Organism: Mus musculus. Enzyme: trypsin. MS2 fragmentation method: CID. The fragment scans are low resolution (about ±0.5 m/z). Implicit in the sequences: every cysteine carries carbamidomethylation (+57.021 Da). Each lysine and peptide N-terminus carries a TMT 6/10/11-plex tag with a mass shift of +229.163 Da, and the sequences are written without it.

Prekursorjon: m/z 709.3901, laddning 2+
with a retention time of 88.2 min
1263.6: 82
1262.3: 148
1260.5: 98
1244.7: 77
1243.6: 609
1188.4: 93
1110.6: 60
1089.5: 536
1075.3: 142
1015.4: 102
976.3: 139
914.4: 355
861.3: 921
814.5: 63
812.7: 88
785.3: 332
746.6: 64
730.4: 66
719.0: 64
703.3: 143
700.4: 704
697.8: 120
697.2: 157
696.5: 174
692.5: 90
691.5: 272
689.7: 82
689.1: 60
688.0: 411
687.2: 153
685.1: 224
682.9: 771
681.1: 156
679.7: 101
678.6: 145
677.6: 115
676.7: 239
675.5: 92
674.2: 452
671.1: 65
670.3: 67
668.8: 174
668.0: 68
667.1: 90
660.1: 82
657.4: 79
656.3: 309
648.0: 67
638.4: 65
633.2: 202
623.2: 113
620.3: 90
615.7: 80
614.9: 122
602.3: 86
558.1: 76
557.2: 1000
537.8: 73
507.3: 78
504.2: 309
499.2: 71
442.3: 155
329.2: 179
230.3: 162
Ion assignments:
y4: 504.2
y5 +E: 633.2
y7 +VE: 861.3
y8 +D: 976.3
y9 +L: 1089.5
b1 +V: 329.2
b2 +L: 442.3
b3 +D: 557.2
b4 +V: 656.3
b5 +E: 785.3
b6 +E: 914.4
b7 +T: 1015.4
b9 +ID: 1243.6
b4-H2O: 638.4
b8-H2O: 1110.6
precursor-H2O++: 700.4
b3 M+1: 558.1
b4 M+1: 657.4
b9 M+1: 1244.7
Candidate peptides:
1. VLDVEETIDR: secure, 99%
PTMs: only the fixed ones
Calculated mass: 1416.7663 Da
Matched intensity: 49%
Bonds covered: 8 of 9
Protein: Coiled-coil domain containing 85A (Ccdc85a, F6TRJ8)
Organism: Mus musculus
Order not shown by the fragments: I8-D9